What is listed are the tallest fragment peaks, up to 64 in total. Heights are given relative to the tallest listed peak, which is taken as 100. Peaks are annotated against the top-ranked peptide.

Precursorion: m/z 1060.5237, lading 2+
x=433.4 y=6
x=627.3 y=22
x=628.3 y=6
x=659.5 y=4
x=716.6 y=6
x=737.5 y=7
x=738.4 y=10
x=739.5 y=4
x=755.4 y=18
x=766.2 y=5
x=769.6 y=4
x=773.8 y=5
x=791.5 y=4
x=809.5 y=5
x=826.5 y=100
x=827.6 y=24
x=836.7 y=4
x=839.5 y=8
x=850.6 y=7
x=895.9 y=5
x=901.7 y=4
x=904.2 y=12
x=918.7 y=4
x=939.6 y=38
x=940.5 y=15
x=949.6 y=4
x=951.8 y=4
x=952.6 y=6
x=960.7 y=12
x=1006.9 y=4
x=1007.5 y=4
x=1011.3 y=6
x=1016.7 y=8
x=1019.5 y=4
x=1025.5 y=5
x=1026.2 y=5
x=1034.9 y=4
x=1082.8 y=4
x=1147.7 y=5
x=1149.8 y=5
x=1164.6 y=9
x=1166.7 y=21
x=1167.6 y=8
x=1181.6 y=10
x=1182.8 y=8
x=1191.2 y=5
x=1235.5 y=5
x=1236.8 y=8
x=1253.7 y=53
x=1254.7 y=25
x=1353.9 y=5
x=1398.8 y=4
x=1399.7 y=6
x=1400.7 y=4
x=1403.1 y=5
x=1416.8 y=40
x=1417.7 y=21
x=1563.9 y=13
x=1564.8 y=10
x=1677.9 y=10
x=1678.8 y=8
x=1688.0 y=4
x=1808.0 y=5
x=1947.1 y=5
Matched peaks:
mz,ion
433.4,y3
627.3,y4
628.3,y4 M+1
737.5,y5-18
738.4,y5-17
739.5,y5-17 M+1
755.4,y5
809.5,y6-17
826.5,y6
827.6,y6 M+1
850.6,b7-17
904.2,y14^2
939.6,y7
940.5,y7 M+1
960.7,y15^2
1011.3,y16^2
1164.6,b10-17
1166.7,y9
1167.6,y9 M+1
1181.6,b10
1236.8,y10-17
1253.7,y10
1254.7,y10 M+1
1398.8,y11-18
1399.7,y11-17
1400.7,y11-17 M+1
1416.8,y11
1417.7,y11 M+1
1563.9,y12
1564.8,y12 M+1
1677.9,y13
1678.8,y13 M+1
1688.0,b14
Hits:
  VTLENFYSNLIAQH(+57.02)EER	60%
  VTLENFYSNLIAQHE(+57.02)ER	5%
  VTLENFYSNLIAQHEE(+57.02)R	5%
Positional isomers that this scan does not fully resolve.
Neutral mass: 2119.033 Da

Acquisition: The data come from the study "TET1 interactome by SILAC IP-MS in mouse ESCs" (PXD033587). Taxonomy: Mus musculus. The sample: material: embryonic stem cells; silac mix: empty vector IP (light) vs Tet1 FLAG IP (heavy). enzyme=trypsin. Recorded with CID fragmentation (instrument: LTQ Orbitrap Velos). Fragments were measured at unit resolution, so match them within 0.5 m/z.